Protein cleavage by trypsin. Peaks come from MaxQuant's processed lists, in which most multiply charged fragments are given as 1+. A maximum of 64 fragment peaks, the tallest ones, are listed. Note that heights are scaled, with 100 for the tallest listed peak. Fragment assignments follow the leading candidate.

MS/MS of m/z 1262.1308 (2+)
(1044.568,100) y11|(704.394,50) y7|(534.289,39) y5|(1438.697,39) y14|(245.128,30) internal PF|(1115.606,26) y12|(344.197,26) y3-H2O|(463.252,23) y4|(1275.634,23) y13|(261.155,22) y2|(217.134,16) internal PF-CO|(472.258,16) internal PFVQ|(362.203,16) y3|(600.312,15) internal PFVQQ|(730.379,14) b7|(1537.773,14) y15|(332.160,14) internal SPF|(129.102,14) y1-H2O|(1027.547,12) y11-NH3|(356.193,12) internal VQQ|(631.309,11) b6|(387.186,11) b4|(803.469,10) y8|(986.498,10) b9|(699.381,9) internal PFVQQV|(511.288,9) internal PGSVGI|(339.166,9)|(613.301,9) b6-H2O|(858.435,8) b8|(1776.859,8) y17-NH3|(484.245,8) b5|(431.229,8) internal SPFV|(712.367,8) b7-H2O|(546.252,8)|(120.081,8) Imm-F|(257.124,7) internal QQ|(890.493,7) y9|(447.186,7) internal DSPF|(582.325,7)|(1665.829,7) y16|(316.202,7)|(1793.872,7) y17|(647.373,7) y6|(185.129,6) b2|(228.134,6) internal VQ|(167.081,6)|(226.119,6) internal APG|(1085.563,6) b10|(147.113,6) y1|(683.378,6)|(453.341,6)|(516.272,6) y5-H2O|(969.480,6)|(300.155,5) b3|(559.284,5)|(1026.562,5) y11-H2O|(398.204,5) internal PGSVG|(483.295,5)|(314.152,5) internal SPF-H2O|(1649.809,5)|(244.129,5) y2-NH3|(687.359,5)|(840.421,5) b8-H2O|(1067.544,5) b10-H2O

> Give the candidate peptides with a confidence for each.
#1 LADSPFVQQVYC[Carbamidomethyl]APGSVGIATTNK (confidence 99%)